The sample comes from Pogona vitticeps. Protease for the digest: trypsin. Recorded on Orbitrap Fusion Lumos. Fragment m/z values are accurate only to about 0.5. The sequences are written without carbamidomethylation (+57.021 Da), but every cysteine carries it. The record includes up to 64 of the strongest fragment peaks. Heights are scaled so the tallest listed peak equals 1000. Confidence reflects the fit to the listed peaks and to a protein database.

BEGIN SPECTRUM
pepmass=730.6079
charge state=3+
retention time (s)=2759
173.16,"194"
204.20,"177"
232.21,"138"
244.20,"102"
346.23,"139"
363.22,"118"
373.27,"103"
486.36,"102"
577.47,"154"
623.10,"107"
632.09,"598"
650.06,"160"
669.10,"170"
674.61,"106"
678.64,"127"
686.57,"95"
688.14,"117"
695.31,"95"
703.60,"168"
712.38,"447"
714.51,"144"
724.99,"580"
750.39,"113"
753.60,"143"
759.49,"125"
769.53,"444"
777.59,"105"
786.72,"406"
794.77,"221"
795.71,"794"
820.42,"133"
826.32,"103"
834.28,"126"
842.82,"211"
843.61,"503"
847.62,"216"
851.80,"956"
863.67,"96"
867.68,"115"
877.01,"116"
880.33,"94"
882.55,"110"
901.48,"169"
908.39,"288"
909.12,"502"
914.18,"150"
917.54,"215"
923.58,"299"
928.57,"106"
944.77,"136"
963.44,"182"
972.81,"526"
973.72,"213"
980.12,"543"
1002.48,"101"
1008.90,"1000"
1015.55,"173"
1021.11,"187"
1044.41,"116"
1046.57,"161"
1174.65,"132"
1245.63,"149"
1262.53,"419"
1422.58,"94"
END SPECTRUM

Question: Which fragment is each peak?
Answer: a2 = 204.20, b2 = 232.21, b3 or y3-17 = 346.23, y3 = 363.22, y5 = 577.47, y10(2+) = 632.09, y6 = 714.51, precursor-18(3+) = 724.99, y12(2+) = 769.53, y13(2+) = 842.82, y15(2+) = 980.12, y16(2+) = 1015.55, y10 = 1262.53, y11 = 1422.58

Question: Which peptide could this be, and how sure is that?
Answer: CANCFDCPCCMHTLSTR
Confidence: confident

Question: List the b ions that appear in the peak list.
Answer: b2.